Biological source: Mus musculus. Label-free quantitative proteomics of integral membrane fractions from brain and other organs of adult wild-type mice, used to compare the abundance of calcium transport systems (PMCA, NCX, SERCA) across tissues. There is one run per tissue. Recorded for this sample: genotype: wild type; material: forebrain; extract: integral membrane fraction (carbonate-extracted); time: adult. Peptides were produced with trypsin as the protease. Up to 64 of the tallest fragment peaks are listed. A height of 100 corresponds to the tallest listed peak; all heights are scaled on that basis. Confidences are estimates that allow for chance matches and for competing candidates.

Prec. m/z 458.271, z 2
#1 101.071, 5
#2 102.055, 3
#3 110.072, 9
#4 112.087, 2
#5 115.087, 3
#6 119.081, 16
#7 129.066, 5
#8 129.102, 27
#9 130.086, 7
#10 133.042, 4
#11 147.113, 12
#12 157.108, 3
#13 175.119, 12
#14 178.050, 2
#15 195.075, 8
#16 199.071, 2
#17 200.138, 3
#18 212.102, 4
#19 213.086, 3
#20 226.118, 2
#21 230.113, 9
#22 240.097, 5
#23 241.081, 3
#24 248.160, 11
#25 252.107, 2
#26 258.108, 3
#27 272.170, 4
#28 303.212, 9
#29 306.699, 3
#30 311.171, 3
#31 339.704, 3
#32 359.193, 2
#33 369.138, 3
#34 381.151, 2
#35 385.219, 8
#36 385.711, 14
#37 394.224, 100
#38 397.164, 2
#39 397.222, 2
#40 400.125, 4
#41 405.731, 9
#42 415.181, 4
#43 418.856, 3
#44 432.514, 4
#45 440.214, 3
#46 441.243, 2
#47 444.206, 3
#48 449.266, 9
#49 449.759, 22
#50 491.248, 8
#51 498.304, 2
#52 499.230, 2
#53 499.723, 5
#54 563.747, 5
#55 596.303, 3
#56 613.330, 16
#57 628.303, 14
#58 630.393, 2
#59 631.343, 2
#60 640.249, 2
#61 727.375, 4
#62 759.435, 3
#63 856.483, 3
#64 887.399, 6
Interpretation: RELVDRK
P(correct): 75%
Next best: REIVDRK - 25%
These differ only by I and L, which have the same mass.
Measured neutral mass: 914.527 Da
Fragment matches (best match): 129.102 = y1-H2O | 449.759 = p-NH3^2 | 613.330 = b5 | 147.113 = y1 | 303.212 = y2 | 449.266 = p-H2O^2 | 385.219 = b6^2 | 130.086 = y1-NH3 | 102.055 = imm(E) | 759.435 = y6 | 596.303 = b5-NH3 | 498.304 = b4 | 112.087 = imm(R-NH3) | 630.393 = y5
Probably mixed in: TQEQC(+57.02)VHNETK (3+), giving 230.113 = b2 | 248.160 = y2 | 491.248 = y4 | 628.303 = y5 | 727.375 = y6 | 887.399 = y7